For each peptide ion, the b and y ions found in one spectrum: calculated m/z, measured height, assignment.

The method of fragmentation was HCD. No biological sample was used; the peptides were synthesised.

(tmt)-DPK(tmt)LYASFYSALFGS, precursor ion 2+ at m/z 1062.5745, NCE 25
310.140, 3 [y3]
345.197, 29 [b1]
423.224, 1 [y4]
581.293, 1 [y6]
617.366, 2 [b7^2]
690.900, 6 [b8^2]
744.356, 2 [y7]
772.432, 11 [b9^2]
799.508, 1 [b3]
815.948, 16 [b10^2]
851.466, 56 [b11^2]
890.480, 1 [y14^2]
908.008, 100 [b12^2]
912.592, 1 [b4]
981.542, 62 [b13^2]
1010.053, 25 [b14^2]
1075.655, 2 [b5]
1146.692, 2 [b6]
1543.856, 1 [b9]
1779.952, 1 [y14]

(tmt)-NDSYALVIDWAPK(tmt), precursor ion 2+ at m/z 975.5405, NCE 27
344.213, 5 [b1]
376.276, 7 [y1]
459.240, 24 [b2]
473.328, 100 [y2]
544.366, 19 [y3]
546.272, 5 [b3]
709.335, 8 [b4]
730.445, 48 [y4]
780.373, 12 [b5]
845.472, 15 [y5]
893.457, 20 [b6]
958.556, 19 [y6]
992.525, 28 [b7]
1057.624, 10 [y7]
1105.609, 12 [b8]
1170.708, 5 [y8]
1220.636, 30 [b9]
1241.745, 4 [y9]
1406.715, 5 [b10]
1477.752, 15 [b11]
1491.841, 4 [y11]

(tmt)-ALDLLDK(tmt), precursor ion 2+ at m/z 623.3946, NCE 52
301.207, 66 [b1]
376.276, 44 [y1]
414.291, 19 [b2]
491.303, 10 [y2]
529.318, 100 [b3]
604.387, 5 [y3]
642.402, 9 [b4]
717.471, 4 [y4]
755.486, 2 [b5]
832.498, 1 [y5]
870.513, 2 [b6]

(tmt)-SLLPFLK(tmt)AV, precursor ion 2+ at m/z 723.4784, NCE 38
317.202, 32 [b1]
430.286, 79 [b2]
452.297, 3 [y6^2]
543.370, 93 [b3]
546.381, 21 [y3]
629.420, 42 [b7^2]
640.423, 3 [b4]
659.465, 14 [y4]
664.939, 22 [b8^2]
787.492, 12 [b5]
806.534, 7 [y5]
900.576, 10 [b6]
903.586, 100 [y6]
1016.671, 15 [y7]
1129.755, 7 [y8]

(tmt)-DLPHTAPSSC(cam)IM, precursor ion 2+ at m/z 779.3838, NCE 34
150.058, 6 [y1]
263.142, 10 [y2]
345.197, 65 [b1]
423.173, 4 [y3]
432.742, 48 [b6^2]
458.281, 100 [b2]
481.269, 13 [b7^2]
510.205, 1 [y4]
524.785, 9 [b8^2]
555.334, 27 [b3]
568.301, 4 [b9^2]
648.316, 6 [b10^2]
692.393, 35 [b4]
694.290, 14 [y6]
704.858, 2 [b11^2]
765.327, 2 [y7]
793.441, 31 [b5]
864.478, 33 [b6]
1048.562, 1 [b8]

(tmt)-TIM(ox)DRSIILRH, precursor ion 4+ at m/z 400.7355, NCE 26
156.077, 26 [y1]
213.135, 4 [y3^2]
269.677, 8 [y4^2]
298.859, 2 [y7^3]
312.178, 18 [y2]
331.218, 17 [b1]
425.262, 98 [y3]
431.736, 10 [b5^2]
444.302, 22 [b2]
447.785, 3 [y7^2]
475.252, 46 [b6^2]
482.288, 26 [b10^3]
505.299, 11 [y8^2]
531.794, 100 [b7^2]
538.346, 29 [y4]
578.816, 12 [y9^2]
588.336, 20 [b8^2]
635.358, 2 [y10^2]
644.878, 4 [b9^2]
706.364, 2 [b4]
738.462, 1 [y6]